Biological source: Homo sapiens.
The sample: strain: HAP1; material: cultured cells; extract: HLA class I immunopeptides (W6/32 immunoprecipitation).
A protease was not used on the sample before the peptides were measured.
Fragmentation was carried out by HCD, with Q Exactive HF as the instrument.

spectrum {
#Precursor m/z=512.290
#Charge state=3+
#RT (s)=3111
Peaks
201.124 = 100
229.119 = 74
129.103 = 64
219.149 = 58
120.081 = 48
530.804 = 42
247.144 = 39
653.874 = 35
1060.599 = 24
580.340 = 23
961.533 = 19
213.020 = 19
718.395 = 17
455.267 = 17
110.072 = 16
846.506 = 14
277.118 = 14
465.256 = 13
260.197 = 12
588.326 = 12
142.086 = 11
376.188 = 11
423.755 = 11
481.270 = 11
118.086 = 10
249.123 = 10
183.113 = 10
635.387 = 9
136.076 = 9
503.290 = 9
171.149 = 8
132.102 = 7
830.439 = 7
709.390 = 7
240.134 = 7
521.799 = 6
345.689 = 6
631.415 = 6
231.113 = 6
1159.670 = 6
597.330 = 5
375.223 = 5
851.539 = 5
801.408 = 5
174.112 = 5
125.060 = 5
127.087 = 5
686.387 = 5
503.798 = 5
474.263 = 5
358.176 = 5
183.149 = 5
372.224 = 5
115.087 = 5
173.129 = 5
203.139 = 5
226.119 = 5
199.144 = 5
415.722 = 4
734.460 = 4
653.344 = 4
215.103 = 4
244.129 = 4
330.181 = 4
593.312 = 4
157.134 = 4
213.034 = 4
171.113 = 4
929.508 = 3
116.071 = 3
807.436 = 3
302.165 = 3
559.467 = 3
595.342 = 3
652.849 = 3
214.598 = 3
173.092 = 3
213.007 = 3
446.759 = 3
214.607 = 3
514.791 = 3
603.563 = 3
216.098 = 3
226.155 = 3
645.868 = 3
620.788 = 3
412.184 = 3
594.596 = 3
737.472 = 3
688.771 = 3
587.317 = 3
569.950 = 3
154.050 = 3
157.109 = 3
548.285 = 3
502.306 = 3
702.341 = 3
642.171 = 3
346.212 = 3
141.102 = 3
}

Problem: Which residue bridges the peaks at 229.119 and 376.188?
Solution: Gap 147.069: phenylalanine (F), residue mass 147.068.

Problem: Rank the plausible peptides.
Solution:
#1 VEFVVDSQKKDKL (99%)

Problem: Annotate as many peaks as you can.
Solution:
a2 201.124
b2 229.119
int(FV-CO) 219.149
imm(F) 120.081
y9²⁺ 530.804
int(FV) 247.144
y11²⁺ 653.874
y9 1060.599
y10²⁺ 580.340
y8 961.533
y12²⁺ 718.395
y7 846.506
int(EF) 277.118
y2 260.197
b3 376.188
y7²⁺ 423.755
y8²⁺ 481.270
int(EF-CO) 249.123
int(VV-CO) 171.149
y1 132.102
y12-H2O²⁺ 709.390
y9-H2O²⁺ 521.799
y5 631.415
y10 1159.670
y3 375.223
b3-H2O 358.176
int(KKD) 372.224
int(VV) 199.144
int(VD) 215.103
int(KD) 244.129
int(SQ) 216.098
int(FVV) 346.212

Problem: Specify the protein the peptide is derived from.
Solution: Outer kinetochore KNL1 complex subunit ZWINT (ZWINT, O95229), residues 40 to 52.

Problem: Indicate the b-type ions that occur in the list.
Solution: b2 and b3.

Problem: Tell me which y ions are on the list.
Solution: y1, y2, y3, y5, y7, y8, y9, y10, y11 and y12.